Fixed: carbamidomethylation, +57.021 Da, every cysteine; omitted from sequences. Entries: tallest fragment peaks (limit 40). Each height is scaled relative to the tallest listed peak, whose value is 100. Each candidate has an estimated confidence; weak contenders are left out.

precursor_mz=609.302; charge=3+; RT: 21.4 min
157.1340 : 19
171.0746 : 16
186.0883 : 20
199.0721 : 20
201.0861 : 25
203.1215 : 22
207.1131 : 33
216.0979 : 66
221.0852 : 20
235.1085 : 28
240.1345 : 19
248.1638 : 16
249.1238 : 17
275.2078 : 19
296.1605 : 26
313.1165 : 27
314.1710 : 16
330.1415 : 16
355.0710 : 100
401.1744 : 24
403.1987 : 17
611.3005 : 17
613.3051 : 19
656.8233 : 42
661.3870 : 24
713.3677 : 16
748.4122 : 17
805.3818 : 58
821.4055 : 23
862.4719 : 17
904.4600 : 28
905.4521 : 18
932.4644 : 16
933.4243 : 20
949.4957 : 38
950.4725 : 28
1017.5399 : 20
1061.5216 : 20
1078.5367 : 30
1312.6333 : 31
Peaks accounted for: int NA (186.0883); b2-NH3 (199.0721); int SF-CO (207.1131); b2 (216.0979); int SF (235.1085); y2 (275.2078); b3-NH3 (313.1165); b3 (330.1415); b4 (401.1744); y11++ (613.3051); y12++ (656.8233); y6 (661.3870); y13++ (713.3677); y7 (748.4122); y8 (862.4719); y9-NH3 (932.4644); y9 (949.4957); y10-NH3 (1061.5216); y10 (1078.5367); y12 (1312.6333)
Top hit: TNNAISFESNSGSLEKK
P(correct): 0.99
PTMs: none; Chemical formula: C76H124N22O30; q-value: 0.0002; Measured neutral mass: 1824.884 Da

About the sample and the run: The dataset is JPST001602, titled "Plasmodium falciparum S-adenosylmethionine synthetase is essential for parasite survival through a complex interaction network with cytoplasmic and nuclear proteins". The protease used was trypsin. Fragmentation method: HCD.